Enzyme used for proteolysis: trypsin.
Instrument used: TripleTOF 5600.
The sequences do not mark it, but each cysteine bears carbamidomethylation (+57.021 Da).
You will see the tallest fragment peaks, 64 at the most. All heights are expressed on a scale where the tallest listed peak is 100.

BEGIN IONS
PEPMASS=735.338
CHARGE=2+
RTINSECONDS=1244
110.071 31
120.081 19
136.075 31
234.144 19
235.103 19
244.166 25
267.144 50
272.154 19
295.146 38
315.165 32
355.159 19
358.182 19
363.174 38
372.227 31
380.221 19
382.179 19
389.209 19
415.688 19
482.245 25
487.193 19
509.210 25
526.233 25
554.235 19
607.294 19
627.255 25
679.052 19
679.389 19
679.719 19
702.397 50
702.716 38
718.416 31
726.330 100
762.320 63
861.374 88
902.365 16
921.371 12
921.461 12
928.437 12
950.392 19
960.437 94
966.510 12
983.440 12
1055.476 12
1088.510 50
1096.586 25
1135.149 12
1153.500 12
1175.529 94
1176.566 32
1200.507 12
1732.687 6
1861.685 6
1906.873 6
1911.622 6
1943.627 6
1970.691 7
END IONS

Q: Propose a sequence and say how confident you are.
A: FFSGAVVCDDAGPK
Confidence: 99%
Next best: -

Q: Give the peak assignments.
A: 726.330 = parent-H2O^2 | 1175.529 = y12 | 960.437 = y9 | 861.374 = y8 | 762.320 = y7 | 1088.510 = y11 | 267.144 = a2 | 295.146 = b2 | 372.227 = y4 | 244.166 = y2 | 120.081 = immonium F | 382.179 = b3 | 983.440 = b9

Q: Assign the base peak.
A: m/z 726.330: parent-H2O^2, the whole peptide after loss of water.